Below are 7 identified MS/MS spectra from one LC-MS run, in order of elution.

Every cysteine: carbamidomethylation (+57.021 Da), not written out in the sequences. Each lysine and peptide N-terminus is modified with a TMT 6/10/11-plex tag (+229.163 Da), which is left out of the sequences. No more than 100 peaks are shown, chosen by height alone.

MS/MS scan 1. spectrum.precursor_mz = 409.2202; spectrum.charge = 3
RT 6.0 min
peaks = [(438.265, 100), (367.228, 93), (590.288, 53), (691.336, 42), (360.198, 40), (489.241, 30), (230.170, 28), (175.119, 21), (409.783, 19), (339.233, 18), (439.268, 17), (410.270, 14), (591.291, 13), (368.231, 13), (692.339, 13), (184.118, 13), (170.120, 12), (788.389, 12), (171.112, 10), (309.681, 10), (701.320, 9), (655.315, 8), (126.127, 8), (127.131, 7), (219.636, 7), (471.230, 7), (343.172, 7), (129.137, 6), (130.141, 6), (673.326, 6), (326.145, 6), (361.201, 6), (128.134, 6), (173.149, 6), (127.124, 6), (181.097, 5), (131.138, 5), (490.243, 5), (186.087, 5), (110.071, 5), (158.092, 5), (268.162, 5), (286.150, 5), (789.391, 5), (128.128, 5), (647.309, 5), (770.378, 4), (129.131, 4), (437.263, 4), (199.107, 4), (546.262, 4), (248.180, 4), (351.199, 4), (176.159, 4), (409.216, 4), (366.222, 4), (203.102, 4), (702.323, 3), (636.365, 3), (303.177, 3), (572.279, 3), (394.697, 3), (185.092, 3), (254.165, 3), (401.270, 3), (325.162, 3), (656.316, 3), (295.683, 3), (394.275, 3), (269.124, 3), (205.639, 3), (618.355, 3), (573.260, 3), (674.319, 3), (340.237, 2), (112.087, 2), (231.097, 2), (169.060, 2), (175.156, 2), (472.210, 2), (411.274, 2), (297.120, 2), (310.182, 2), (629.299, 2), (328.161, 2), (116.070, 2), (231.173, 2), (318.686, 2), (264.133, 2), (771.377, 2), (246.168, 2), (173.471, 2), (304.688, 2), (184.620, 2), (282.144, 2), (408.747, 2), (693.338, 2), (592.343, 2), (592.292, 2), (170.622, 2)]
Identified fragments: 110.071 = imm. H | 112.087 = imm. R-NH3 | 126.127 = reporter ion | 127.124 = reporter ion | 127.131 = reporter ion | 128.128 = reporter ion | 128.134 = reporter ion | 129.131 = reporter ion | 129.137 = reporter ion | 130.141 = reporter ion | 131.138 = reporter ion | 158.092 = y(1)-NH3 | 171.112 = internal-PT-CO | 175.119 = y(1) | 181.097 = internal-PT-H2O | 184.118 = b(1)²⁺ | 184.620 = b(1)²⁺ M+1 | 185.092 = internal-TT-H2O | 186.087 = internal-GQ | 199.107 = internal-PT | 203.102 = internal-TT | 219.636 = b(2)²⁺ | 230.170 = intact tag | 231.097 = internal-TE | 231.173 = intact tag M+1 | 268.162 = b(3)²⁺ | 286.150 = y(2)-NH3 | 303.177 = y(2) | 309.681 = b(4)-H2O²⁺ | 310.182 = b(4)-H2O²⁺ M+1 | 318.686 = b(4)²⁺ | 339.233 = a(1) | 340.237 = a(1) M+1 | 343.172 = y(3)-NH3 | 360.198 = y(3) | 361.201 = y(3) M+1 | 367.228 = b(1) | 368.231 = b(1) M+1 | 394.697 = y(7)²⁺ | 438.265 = b(2) | 439.268 = b(2) M+1 | 471.230 = y(4)-H2O | 472.210 = y(4)-NH3 | 489.241 = y(4) | 490.243 = y(4) M+1 | 572.279 = y(5)-H2O | 573.260 = y(5)-NH3 | 590.288 = y(5) | 591.291 = y(5) M+1 | 592.292 = y(5) M+2 | 618.355 = b(4)-H2O | 636.365 = b(4) | 673.326 = y(6)-H2O | 691.336 = y(6) | 692.339 = y(6) M+1 | 693.338 = y(6) M+2 | 770.378 = y(7)-H2O | 771.377 = y(7)-H2O M+1 | 788.389 = y(7) | 789.391 = y(7) M+1
Best hit: HAPTTEGQR
P(correct): 0.99
Modifications: only the fixed ones
Matched intensity: 81%
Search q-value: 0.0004

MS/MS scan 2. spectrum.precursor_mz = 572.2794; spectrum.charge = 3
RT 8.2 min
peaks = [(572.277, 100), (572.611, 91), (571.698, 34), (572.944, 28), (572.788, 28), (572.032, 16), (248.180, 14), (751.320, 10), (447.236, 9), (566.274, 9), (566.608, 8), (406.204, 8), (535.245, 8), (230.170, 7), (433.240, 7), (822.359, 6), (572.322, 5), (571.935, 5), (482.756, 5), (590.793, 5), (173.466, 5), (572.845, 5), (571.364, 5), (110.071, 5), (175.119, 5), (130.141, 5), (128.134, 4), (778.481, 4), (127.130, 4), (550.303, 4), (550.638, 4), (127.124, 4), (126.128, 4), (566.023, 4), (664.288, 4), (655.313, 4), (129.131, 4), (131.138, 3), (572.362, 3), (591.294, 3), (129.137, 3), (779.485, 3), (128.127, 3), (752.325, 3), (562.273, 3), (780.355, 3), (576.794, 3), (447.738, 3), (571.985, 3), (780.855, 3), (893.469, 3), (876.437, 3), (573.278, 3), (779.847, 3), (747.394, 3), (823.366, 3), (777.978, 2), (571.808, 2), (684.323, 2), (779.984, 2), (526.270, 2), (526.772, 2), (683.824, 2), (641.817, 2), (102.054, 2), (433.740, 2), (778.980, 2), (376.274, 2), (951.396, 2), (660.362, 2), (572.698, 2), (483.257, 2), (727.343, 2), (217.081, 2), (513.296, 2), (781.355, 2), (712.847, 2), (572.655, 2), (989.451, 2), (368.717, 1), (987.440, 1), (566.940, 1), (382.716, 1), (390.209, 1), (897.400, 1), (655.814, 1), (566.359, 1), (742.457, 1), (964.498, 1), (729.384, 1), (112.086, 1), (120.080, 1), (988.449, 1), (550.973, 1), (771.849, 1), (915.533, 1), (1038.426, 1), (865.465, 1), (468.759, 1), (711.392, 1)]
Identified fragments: 102.054 = imm. E | 112.086 = imm. R-NH3 | 120.080 = imm. F | 126.128 = reporter ion | 127.124 = reporter ion | 127.130 = reporter ion | 128.127 = reporter ion | 128.134 = reporter ion | 129.131 = reporter ion | 129.137 = reporter ion | 130.141 = reporter ion | 131.138 = reporter ion | 175.119 = y(1) | 217.081 = internal-SE | 230.170 = intact tag | 382.716 = b(5)²⁺ | 406.204 = y(4) | 447.236 = b(6)²⁺ | 447.738 = b(6)²⁺ M+1 | 482.756 = b(7)²⁺ | 483.257 = b(7)²⁺ M+1 | 513.296 = b(3)-NH3 | 526.270 = b(8)²⁺ | 526.772 = b(8)²⁺ M+1 | 535.245 = y(5) | 566.274 = p-H2O³⁺ | 566.608 = p-H2O³⁺ M+1 | 566.940 = p-H2O³⁺ M+2 | 572.277 = p³⁺ | 572.611 = p³⁺ M+1 | 590.793 = b(9)²⁺ | 591.294 = b(9)²⁺ M+1 | 655.313 = b(10)²⁺ | 655.814 = b(10)²⁺ M+1 | 660.362 = b(4)-NH3 | 664.288 = y(6) | 683.824 = b(11)²⁺ | 684.323 = b(11)²⁺ M+1 | 727.343 = b(12)²⁺ | 747.394 = b(5)-NH3 | 751.320 = y(7) | 752.325 = y(7) M+1 | 822.359 = y(8) | 823.366 = y(8) M+1 | 876.437 = b(6)-NH3 | 893.469 = b(6) | 951.396 = y(9) | 964.498 = b(7) | 1038.426 = y(10)
Best hit: RGSFSEASEEGSSR
P(correct): 0.99
Modifications: only the fixed ones
Matched intensity: 60%
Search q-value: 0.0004

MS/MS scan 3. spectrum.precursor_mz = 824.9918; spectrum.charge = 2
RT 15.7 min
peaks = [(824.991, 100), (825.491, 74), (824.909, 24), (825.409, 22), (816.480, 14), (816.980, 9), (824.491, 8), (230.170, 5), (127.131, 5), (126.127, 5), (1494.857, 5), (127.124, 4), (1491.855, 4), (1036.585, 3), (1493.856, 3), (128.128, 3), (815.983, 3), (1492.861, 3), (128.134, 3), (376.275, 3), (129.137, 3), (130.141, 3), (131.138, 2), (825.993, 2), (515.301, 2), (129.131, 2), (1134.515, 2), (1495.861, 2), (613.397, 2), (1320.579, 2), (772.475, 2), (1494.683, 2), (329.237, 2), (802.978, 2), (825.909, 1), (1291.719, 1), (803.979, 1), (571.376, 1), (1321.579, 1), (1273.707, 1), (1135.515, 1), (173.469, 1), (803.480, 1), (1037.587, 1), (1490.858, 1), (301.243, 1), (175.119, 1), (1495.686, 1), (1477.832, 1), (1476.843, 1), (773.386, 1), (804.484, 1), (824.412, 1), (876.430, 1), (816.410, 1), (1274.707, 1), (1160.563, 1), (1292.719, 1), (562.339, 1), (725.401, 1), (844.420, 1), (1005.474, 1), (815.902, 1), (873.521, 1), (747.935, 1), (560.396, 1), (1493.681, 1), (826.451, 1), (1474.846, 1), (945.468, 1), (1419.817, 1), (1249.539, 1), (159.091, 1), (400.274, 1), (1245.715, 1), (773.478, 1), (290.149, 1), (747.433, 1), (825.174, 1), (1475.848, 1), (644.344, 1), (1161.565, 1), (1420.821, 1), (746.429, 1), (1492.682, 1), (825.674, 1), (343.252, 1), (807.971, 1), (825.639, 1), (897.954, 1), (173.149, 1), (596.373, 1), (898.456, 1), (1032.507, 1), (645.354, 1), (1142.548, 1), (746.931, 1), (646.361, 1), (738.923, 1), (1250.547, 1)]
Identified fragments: 126.127 = reporter ion | 127.124 = reporter ion | 127.131 = reporter ion | 128.128 = reporter ion | 128.134 = reporter ion | 129.131 = reporter ion | 129.137 = reporter ion | 130.141 = reporter ion | 131.138 = reporter ion | 230.170 = intact tag | 343.252 = b(1) | 376.275 = y(1) | 562.339 = y(3) | 596.373 = b(3)-NH3 | 613.397 = b(3) | 725.401 = y(4) | 815.983 = p-H2O²⁺ | 816.480 = p-NH3²⁺ | 816.980 = p-NH3²⁺ M+1 | 824.991 = p²⁺ | 825.491 = p²⁺ M+1 | 1036.585 = y(7) | 1037.587 = y(7) M+1 | 1245.715 = a(9) | 1273.707 = b(9) | 1274.707 = b(9) M+1
Best hit: LNRPLTYGEK
P(correct): 0.99
Modifications: only the fixed ones
Matched intensity: 66%
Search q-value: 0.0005
Further peaks fit a co-eluting peptide: VADEEATSQWQR/2 at m/z 824.91, with 175.119 = y(1) | 400.274 = b(2) | 515.301 = b(3) | 644.344 = b(4) | 773.386 = b(5) | 844.420 = b(6) | 876.430 = y(7) | 945.468 = b(7) | 1005.474 = y(8) | 1032.507 = b(8) | 1134.515 = y(9) | 1160.563 = b(9) | 1249.539 = y(10) | 1320.579 = y(11)

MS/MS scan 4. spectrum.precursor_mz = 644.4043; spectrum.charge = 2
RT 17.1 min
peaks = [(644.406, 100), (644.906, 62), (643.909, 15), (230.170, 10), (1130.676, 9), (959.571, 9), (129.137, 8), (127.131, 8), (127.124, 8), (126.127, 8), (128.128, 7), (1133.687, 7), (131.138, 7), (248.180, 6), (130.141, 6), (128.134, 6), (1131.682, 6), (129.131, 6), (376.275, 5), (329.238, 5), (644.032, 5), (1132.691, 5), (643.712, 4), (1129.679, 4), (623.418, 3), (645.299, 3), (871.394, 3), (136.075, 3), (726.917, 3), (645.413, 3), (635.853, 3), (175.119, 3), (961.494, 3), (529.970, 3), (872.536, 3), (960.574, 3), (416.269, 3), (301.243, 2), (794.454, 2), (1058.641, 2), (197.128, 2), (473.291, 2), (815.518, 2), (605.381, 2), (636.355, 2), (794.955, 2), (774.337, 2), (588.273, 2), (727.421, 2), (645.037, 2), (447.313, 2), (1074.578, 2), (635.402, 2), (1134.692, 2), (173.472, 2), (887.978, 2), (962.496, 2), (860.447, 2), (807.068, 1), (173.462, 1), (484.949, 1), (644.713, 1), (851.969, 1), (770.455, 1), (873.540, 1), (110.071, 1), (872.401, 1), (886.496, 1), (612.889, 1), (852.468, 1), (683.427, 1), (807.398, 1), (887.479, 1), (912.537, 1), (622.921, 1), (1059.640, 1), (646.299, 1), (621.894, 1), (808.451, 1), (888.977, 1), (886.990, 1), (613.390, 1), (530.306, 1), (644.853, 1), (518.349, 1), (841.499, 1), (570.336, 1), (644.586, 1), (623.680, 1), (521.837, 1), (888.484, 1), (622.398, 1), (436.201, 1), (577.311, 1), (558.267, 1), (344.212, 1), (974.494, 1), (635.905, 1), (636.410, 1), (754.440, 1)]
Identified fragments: 126.127 = reporter ion | 127.124 = reporter ion | 127.131 = reporter ion | 128.128 = reporter ion | 128.134 = reporter ion | 129.131 = reporter ion | 129.137 = reporter ion | 130.141 = reporter ion | 131.138 = reporter ion | 230.170 = intact tag | 301.243 = a(1) | 329.238 = b(1) | 376.275 = y(1) | 416.269 = b(2) | 447.313 = y(2) | 473.291 = b(3) | 518.349 = y(3) | 605.381 = y(4) | 635.402 = p-H2O²⁺ | 635.905 = p-H2O²⁺ M+1 | 636.410 = p-H2O²⁺ M+2 | 644.406 = p²⁺ | 683.427 = b(5) | 770.455 = b(6) | 815.518 = y(6) | 841.499 = b(7) | 872.536 = y(7) | 873.540 = y(7) M+1 | 912.537 = b(8) | 959.571 = y(8) | 960.574 = y(8) M+1
Best hit: VSGPLSAAK
P(correct): 0.99
Modifications: only the fixed ones
Matched intensity: 50%
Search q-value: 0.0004

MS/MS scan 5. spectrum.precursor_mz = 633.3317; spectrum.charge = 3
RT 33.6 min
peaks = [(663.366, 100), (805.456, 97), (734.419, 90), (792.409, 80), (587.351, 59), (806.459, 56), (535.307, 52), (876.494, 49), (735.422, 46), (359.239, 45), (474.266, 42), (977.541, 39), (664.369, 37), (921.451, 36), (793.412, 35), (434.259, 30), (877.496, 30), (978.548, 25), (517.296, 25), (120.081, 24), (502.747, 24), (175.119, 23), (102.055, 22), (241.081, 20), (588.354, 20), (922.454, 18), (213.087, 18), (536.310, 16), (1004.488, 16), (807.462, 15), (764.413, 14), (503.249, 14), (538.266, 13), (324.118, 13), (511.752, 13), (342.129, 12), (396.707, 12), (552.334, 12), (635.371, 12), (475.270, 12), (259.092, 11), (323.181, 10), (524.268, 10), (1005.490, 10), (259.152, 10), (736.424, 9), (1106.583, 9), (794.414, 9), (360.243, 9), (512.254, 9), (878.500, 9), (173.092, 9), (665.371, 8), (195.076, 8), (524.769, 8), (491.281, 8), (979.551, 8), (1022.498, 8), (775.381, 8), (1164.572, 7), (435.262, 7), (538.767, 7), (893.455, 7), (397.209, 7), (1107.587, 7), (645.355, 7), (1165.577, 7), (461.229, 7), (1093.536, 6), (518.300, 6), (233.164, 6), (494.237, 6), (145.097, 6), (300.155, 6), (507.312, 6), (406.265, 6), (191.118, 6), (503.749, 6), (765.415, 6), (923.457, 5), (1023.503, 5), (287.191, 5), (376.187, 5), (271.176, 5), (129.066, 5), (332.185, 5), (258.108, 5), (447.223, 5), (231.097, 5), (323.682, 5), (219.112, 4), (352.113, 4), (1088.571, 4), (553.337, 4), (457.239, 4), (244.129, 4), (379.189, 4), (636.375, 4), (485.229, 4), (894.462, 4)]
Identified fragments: 102.055 = imm. E | 120.081 = imm. F | 145.097 = internal-TA-CO | 173.092 = internal-TA | 175.119 = y(1) | 191.118 = internal-AF-CO | 213.087 = internal-ET-H2O | 219.112 = internal-AF | 231.097 = internal-ET | 241.081 = internal-EE-H2O | 244.129 = internal-TAA | 258.108 = internal-QE | 259.092 = internal-EE | 271.176 = y(2)-NH3 | 287.191 = b(1) | 300.155 = internal-LDA | 359.239 = y(3) | 360.243 = y(3) M+1 | 376.187 = internal-FLD | 406.265 = a(2) | 434.259 = b(2) | 435.262 = b(2) M+1 | 447.223 = internal-AFLD | 457.239 = y(4)-NH3 | 474.266 = y(4) | 475.270 = y(4) M+1 | 507.312 = a(3) | 517.296 = b(3)-H2O | 518.300 = b(3)-H2O M+1 | 535.307 = b(3) | 536.310 = b(3) M+1 | 587.351 = y(5) | 588.354 = y(5) M+1 | 635.371 = a(4) | 636.375 = a(4) M+1 | 645.355 = b(4)-H2O | 663.366 = b(4) | 664.369 = b(4) M+1 | 665.371 = b(4) M+2 | 734.419 = y(6) | 735.422 = y(6) M+1 | 736.424 = y(6) M+2 | 764.413 = a(5) | 765.415 = a(5) M+1 | 775.381 = b(5)-NH3 | 792.409 = b(5) | 793.412 = b(5) M+1 | 794.414 = b(5) M+2 | 805.456 = y(7) | 806.459 = y(7) M+1 | 807.462 = y(7) M+2 | 876.494 = y(8) | 877.496 = y(8) M+1 | 878.500 = y(8) M+2 | 893.455 = a(6) | 894.462 = a(6) M+1 | 921.451 = b(6) | 922.454 = b(6) M+1 | 923.457 = b(6) M+2 | 977.541 = y(9) | 978.548 = y(9) M+1 | 979.551 = y(9) M+2 | 1004.488 = b(7)-H2O | 1005.490 = b(7)-H2O M+1 | 1022.498 = b(7) | 1023.503 = b(7) M+1 | 1088.571 = y(10)-H2O | 1093.536 = b(8) | 1106.583 = y(10) | 1107.587 = y(10) M+1 | 1164.572 = b(9) | 1165.577 = b(9) M+1
Best hit: GFTQEETAAFLDALR
P(correct): 0.99
Modifications: only the fixed ones
Matched intensity: 86%
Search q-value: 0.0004

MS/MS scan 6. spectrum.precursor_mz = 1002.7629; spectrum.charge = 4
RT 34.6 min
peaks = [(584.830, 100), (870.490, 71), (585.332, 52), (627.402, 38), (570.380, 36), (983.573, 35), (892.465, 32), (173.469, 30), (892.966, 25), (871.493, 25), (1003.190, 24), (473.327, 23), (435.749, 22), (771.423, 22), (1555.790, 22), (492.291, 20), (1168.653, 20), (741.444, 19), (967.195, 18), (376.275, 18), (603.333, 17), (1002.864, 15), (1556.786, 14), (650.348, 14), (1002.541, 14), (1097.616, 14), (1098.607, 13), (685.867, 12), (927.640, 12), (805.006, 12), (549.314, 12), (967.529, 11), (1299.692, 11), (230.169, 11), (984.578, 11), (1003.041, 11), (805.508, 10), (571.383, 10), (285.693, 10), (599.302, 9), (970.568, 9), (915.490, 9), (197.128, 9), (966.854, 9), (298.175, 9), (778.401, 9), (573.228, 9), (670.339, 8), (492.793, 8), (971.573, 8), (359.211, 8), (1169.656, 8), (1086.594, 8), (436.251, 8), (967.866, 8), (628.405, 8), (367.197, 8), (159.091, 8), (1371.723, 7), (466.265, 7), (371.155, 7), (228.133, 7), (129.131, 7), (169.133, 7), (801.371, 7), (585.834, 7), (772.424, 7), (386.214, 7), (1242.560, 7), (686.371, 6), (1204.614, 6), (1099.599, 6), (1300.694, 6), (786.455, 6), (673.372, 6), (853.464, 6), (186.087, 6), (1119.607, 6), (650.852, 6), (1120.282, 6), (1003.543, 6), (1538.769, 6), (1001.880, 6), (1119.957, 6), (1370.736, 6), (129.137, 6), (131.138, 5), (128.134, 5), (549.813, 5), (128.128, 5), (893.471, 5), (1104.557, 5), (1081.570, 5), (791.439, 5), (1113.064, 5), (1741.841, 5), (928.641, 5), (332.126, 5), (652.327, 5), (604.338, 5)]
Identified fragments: 128.128 = reporter ion | 128.134 = reporter ion | 129.131 = reporter ion | 129.137 = reporter ion | 131.138 = reporter ion | 159.091 = imm. W | 169.133 = internal-VP-CO | 186.087 = internal-NA | 197.128 = internal-VP | 228.133 = internal-IN | 230.169 = intact tag | 285.693 = y(3)²⁺ | 298.175 = internal-PVT | 332.126 = internal-MAE | 359.211 = b(1) | 371.155 = internal-DAPS | 376.275 = y(1) | 435.749 = y(6)²⁺ | 436.251 = y(6)²⁺ M+1 | 473.327 = y(2) | 492.291 = y(7)²⁺ | 492.793 = y(7)²⁺ M+1 | 570.380 = y(3) | 571.383 = y(3) M+1 | 573.228 = internal-PSSWD | 599.302 = internal-PVTSVD | 603.333 = b(3) | 604.338 = b(3) M+1 | 627.402 = y(4) | 628.405 = y(4) M+1 | 741.444 = y(5) | 771.423 = b(5) | 772.424 = b(5) M+1 | 778.401 = y(12)²⁺ | 853.464 = y(6)-NH3 | 870.490 = b(6) | 871.493 = b(6) M+1 | 983.573 = b(7) | 984.578 = b(7) M+1 | 1081.570 = y(8)-NH3 | 1097.616 = b(8) | 1104.557 = y(19)-NH3²⁺ | 1113.064 = y(19)²⁺ | 1168.653 = b(9) | 1169.656 = b(9) M+1 | 1299.692 = b(10) | 1300.694 = b(10) M+1 | 1370.736 = b(11) | 1538.769 = y(12)-NH3 | 1555.790 = y(12) | 1556.786 = y(12) M+1 | 1741.841 = y(14)
Best hit: EPFPAVINAMAEANVPVTSVDAPSSWDIENGPPK
P(correct): 0.99
Modifications: only the fixed ones
Matched intensity: 52%
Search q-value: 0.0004

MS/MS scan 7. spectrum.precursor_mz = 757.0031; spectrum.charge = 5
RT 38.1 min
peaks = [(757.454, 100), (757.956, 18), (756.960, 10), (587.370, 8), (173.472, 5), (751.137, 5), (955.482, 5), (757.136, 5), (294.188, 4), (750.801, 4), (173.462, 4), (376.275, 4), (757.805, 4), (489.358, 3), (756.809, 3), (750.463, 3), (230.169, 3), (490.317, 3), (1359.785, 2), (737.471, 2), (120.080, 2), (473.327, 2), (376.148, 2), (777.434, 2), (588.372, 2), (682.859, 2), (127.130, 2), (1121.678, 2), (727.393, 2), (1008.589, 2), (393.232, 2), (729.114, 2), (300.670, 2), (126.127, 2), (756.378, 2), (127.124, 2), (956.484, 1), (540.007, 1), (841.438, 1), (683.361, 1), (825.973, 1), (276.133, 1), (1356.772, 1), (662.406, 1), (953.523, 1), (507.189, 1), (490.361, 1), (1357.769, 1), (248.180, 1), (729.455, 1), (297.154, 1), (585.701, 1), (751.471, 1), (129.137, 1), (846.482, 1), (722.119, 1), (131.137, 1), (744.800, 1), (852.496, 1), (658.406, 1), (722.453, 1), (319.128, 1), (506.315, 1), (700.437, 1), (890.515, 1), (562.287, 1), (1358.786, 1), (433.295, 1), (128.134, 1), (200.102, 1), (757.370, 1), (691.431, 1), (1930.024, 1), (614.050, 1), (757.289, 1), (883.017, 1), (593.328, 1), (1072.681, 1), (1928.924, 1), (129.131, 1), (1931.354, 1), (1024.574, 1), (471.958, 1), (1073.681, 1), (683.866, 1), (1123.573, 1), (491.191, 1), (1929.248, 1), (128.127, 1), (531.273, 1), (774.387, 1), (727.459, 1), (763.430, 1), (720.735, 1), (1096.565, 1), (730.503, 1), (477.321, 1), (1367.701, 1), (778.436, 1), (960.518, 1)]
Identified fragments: 120.080 = imm. F | 126.127 = reporter ion | 127.124 = reporter ion | 127.130 = reporter ion | 128.127 = reporter ion | 128.134 = reporter ion | 129.131 = reporter ion | 129.137 = reporter ion | 131.137 = reporter ion | 230.169 = intact tag | 294.188 = y(4)²⁺ | 297.154 = internal-PAQ | 376.275 = y(1) | 433.295 = y(2) | 490.317 = y(3) | 531.273 = b(2) | 587.370 = y(4) | 588.372 = y(4) M+1 | 658.406 = y(5) | 727.393 = b(4) | 841.438 = b(5) | 846.482 = y(7) | 955.482 = b(6) | 956.484 = b(6) M+1 | 960.518 = y(8) | 1123.573 = b(8)
Best hit: DWPVNNPAQLAEVLSALEAVQAQFNSTAPGGK
P(correct): 0.90
Modifications: only the fixed ones
Matched intensity: 18%
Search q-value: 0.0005
Further peaks fit a co-eluting peptide: YLGVDLFTK/2 at m/z 757.45, with 477.321 = y(2) | 506.315 = b(2) | 662.406 = b(4) | 737.471 = y(4) | 777.434 = b(5) | 852.496 = y(5) | 890.515 = b(6) | 1008.589 = y(7) | 1121.678 = y(8)

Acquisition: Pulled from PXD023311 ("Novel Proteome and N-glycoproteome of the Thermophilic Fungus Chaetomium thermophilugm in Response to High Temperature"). The origin of the sample is Thermochaetoides thermophila. The study asks how the thermophilic fungus Chaetomium thermophilum adapts to high temperature. Mycelia grown for 3 days at the minimum, optimum and maximum growth temperatures (30, 50 and 55 °C) were compared by TMT-labelled quantitative proteomics and HILIC-enriched N-glycoproteomics. Sample conditions: strain: CGMCC 3.17990; material: mycelium; medium: CCM medium; time: 3 days growth; temperature: 30, 50 and 55 °C mixed in one TMT set; fraction: 2. Digest: trypsin. Which instrument and fragmentation? Q Exactive Plus and HCD.